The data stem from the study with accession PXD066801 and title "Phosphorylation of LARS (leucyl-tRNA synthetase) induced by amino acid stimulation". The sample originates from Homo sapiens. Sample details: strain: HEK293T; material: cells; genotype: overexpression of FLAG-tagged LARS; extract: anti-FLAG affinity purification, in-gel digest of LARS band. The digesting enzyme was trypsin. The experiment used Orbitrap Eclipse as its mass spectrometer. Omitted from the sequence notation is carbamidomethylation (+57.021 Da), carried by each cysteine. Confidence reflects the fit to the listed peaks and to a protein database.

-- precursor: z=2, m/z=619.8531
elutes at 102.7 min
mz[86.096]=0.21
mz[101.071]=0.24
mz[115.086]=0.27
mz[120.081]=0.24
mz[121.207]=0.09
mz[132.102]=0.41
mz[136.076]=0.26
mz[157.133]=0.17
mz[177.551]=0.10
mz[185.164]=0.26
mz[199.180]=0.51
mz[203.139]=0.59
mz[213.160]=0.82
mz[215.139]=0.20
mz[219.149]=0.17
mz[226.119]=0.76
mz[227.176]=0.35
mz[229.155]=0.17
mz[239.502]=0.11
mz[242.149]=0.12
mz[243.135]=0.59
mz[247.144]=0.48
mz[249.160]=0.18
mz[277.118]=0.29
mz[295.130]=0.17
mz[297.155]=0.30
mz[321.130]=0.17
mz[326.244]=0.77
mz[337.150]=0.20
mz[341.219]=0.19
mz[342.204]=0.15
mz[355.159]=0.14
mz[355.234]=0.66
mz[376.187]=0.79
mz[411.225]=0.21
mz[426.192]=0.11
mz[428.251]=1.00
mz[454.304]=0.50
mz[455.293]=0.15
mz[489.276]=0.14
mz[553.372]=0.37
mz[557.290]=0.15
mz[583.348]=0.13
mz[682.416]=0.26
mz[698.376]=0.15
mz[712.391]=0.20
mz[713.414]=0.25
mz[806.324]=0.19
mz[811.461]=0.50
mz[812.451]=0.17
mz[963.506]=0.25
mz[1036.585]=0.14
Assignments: y1 +L at 132.102, y2 +A at 203.139, y4 +PQ at 428.251, y5 +E at 557.290, b2 +LL at 227.176, b3 +Q at 355.234, b4 +V at 454.304, b5 +V at 553.372, b6 +E at 682.416, b7 +E at 811.461, y4-NH3 at 411.225, a2 at 199.180, internal PQA at 297.155, internal EPQ-H2O at 337.150, internal LQV at 341.219, internal EPQ at 355.159, imm. L/I at 86.096, imm. Q at 101.071
Potential peptides: {"LLQVVEEPQAL": 0.99}
Precursor mass error: -0.1 ppm; Bond coverage: 8 of 10; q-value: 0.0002; Taxon: Homo sapiens; Measured neutral mass: 1237.692 Da